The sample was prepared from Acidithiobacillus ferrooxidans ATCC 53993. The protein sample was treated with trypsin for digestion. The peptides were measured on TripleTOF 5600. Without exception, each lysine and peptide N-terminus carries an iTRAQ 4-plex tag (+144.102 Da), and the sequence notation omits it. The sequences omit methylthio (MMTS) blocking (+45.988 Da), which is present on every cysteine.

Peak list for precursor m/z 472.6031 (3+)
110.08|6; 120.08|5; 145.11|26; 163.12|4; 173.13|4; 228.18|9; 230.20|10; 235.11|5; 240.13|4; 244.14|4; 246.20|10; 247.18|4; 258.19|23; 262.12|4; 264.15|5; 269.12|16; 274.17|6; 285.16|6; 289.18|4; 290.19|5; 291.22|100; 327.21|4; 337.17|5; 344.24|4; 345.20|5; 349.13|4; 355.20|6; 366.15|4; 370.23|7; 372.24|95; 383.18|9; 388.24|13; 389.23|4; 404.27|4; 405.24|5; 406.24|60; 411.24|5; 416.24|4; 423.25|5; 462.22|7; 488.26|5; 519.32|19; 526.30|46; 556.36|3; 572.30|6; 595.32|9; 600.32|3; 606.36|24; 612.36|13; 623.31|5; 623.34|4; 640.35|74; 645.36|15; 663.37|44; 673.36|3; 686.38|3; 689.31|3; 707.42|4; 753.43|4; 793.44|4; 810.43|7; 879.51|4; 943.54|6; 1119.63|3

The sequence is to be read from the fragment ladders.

The precursor, m/z 472.6031 with charge state 3+, has neutral mass 1414.787 Da.

We read the y series from the C-terminus, starting from water plus a proton (19.018):
y1 291.22: +272.20 = K(+144.10)
y2 406.24: +115.02 = D
y3 519.32: +113.08 = L/I
y4 606.36: +87.04 = S
y5 663.37: +57.01 = G
Delta mass, final y ion to intact peptide (MH+): 752.42 = residues not identified by this step

We read the b series from the N-terminus, starting from a proton (1.007):
b1 258.19: +257.18 = L/I with the terminal +144.10
b2 372.24: +114.05 = N
b4 526.30: +154.06 = a gap (could be G + P, in either order)
b5 640.35: +114.05 = N
b6 753.43: +113.08 = L/I

Partial sequence: LN[154.06]NLGSLDK. Leu and Ile weigh the same, so both are written L.

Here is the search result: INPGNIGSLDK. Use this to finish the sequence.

PG weighs 154.074, for the gap of 154.06.
Calculated mass 1414.802 Da; observed 1414.787 Da.

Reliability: confident
Fragment assignments:
* 145.11 = whole tag
* 230.20 = a_1
* 258.19 = b_1
* 269.12 = int. NPG
* 291.22 = y_1
* 344.24 = a_2
* 372.24 = b_2
* 406.24 = y_2
* 519.32 = y_3
* 526.30 = b_4
* 606.36 = y_4
* 612.36 = a_5
* 623.34 = b_5-17
* 640.35 = b_5
* 645.36 = y_5-18
* 663.37 = y_5
* 753.43 = b_6
* 793.44 = b_7-17